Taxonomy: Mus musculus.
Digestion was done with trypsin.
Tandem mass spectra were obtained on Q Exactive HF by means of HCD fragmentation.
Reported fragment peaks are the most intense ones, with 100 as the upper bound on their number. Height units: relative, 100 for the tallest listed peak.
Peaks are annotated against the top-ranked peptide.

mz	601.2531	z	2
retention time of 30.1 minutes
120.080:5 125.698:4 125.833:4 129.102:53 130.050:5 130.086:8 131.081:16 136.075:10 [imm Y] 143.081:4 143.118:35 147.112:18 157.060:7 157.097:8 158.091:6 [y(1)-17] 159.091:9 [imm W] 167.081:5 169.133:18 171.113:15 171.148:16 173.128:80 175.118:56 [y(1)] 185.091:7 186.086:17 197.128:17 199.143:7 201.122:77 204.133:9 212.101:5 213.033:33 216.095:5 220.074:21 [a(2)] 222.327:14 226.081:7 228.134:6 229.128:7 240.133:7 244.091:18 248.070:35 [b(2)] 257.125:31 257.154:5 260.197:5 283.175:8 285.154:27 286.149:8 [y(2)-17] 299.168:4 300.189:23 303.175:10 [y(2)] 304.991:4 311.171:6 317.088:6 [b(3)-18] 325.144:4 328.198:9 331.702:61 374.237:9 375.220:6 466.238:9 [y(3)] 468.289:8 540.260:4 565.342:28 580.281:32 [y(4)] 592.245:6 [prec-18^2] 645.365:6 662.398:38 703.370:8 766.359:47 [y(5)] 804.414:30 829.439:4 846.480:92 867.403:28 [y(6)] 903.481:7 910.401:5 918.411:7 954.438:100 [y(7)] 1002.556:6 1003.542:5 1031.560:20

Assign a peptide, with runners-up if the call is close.
1) SC[+57.0215]STWNYQR	confident
Probable second peptide in the scan: TVVVTGANSGIGK (2+, m/z 601.84): y(1) (147.112), b(2) (201.122), y(2) (204.133), b(3) (300.189), y(4) (374.237), y(8) (703.370), y(9) (804.414), b(9) (829.439), y(10) (903.481), y(11) (1002.556)